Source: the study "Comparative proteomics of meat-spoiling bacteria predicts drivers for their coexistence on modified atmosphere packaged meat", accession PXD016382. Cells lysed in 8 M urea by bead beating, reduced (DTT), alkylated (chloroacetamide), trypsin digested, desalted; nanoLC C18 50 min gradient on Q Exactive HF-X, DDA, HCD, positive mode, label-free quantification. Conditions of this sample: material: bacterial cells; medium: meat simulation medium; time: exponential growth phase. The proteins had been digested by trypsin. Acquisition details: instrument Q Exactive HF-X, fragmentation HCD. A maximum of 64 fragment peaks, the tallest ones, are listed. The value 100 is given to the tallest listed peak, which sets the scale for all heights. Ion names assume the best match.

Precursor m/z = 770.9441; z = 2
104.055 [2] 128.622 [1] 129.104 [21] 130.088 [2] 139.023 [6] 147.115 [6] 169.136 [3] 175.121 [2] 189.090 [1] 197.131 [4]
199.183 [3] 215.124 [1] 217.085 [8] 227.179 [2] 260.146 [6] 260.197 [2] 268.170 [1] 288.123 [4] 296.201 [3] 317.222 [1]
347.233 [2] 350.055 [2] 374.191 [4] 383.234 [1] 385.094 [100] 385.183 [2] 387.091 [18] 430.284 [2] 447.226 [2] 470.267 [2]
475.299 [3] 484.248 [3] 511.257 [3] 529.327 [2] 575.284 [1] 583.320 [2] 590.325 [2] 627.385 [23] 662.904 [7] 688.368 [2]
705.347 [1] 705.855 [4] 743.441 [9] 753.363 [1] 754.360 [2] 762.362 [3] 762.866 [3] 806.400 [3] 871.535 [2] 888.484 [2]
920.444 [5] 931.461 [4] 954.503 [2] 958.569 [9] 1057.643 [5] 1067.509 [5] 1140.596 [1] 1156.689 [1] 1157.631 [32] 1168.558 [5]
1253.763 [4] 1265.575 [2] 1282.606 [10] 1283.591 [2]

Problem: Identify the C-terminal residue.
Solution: K = lysine.

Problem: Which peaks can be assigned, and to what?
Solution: y1 at 147.115, y3 at 347.233, y7 at 743.441, y8 at 871.535, y9 at 958.569, y10 at 1057.643, y10²⁺ at 529.327, y12 at 1253.763, y12²⁺ at 627.385, y13²⁺ at 662.904, b2 at 217.085, b3 at 288.123, b5 at 484.248, b6 at 583.320, y1-H2O at 129.104, y1-NH3 at 130.088, a2 at 189.090, int APV at 268.170, int PVV at 296.201, int PVVS at 383.234

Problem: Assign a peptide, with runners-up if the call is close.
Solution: SEAPVVSKPAVETVK
Conf.: high, 99%
Probable second peptide in the scan: MKNTFNTDDTNLK/2 at m/z 771.38, with b2 at 260.146, b3 at 374.191, y5 at 590.325, y6 at 705.347, y7 at 806.400, y8 at 920.444, y9 at 1067.509, y10 at 1168.558, y11 at 1282.606